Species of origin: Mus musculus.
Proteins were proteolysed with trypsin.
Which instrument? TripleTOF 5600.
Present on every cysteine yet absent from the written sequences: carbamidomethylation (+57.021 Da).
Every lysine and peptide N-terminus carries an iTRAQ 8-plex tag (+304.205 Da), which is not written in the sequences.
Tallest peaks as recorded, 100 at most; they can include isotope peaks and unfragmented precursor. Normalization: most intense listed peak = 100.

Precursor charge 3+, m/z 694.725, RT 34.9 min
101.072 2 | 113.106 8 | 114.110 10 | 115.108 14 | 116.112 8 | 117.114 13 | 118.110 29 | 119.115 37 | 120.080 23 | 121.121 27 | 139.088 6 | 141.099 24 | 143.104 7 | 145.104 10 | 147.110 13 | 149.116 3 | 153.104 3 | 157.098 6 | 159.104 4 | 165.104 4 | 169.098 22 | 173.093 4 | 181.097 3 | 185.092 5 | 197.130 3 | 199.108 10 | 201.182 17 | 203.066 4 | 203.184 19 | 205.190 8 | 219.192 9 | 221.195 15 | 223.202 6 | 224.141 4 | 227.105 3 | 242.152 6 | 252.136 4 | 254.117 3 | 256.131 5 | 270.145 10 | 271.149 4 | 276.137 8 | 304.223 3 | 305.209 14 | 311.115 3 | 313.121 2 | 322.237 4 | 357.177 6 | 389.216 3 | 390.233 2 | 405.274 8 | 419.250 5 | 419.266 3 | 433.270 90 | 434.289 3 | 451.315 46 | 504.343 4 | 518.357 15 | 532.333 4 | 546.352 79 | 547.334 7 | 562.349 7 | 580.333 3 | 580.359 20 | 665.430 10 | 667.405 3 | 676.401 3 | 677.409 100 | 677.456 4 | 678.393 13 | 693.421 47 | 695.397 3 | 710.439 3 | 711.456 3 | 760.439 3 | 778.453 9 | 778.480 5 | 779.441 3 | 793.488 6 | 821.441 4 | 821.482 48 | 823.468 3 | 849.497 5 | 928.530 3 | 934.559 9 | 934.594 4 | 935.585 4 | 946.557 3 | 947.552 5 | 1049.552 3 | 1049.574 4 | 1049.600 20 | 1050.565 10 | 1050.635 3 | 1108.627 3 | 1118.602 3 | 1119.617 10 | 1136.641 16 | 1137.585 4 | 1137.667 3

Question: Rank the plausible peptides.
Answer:
1. QLFQLDSPATPEK [0.99]

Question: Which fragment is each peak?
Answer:
| m/z | ion |
|---|---|
| 451.315 | y1 |
| 580.359 | y2 |
| 677.409 | y3 |
| 778.453 | y4 |
| 849.497 | y5 |
| 946.557 | y6 |
| 433.270 | b1 |
| 546.352 | b2 |
| 821.482 | b4 |
| 934.559 | b5 |
| 1049.600 | b6 |
| 1136.641 | b7 |
| 434.289 | y1-NH3 |
| 562.349 | y2-H2O |
| 760.439 | y4-H2O |
| 928.530 | y6-H2O |
| 676.401 | b3-NH3 |
| 1118.602 | b7-H2O |
| 405.274 | a1 |
| 518.357 | a2 |
| 665.430 | a3 |
| 793.488 | a4 |
| 1108.627 | a7 |
| 157.098 | internal SP-CO |
| 169.098 | internal PA |
| 173.093 | internal AT |
| 181.097 | internal TP-H2O |
| 185.092 | internal SP |
| 199.108 | internal TP |
| 203.066 | internal DS |
| 252.136 | internal PAT-H2O |
| 256.131 | internal SPA |
| 270.145 | internal PAT |
| 357.177 | internal QLD |
| 389.216 | internal LFQ |
| 305.209 | cleaved tag |
| 113.106 | tag reporter |
| 114.110 | tag reporter |
| 115.108 | tag reporter |
| 116.112 | tag reporter |
| 117.114 | tag reporter |
| 118.110 | tag reporter |
| 119.115 | tag reporter |
| 121.121 | tag reporter |

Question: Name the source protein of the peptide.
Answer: Xanthine dehydrogenase/oxidase (Xdh, Q00519), residues 1295 to 1307.

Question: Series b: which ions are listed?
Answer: b1, b2, b4, b5, b6 and b7.

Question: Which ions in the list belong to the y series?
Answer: y1, y2, y3, y4, y5 and y6.

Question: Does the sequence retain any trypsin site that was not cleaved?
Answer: No missed cleavages.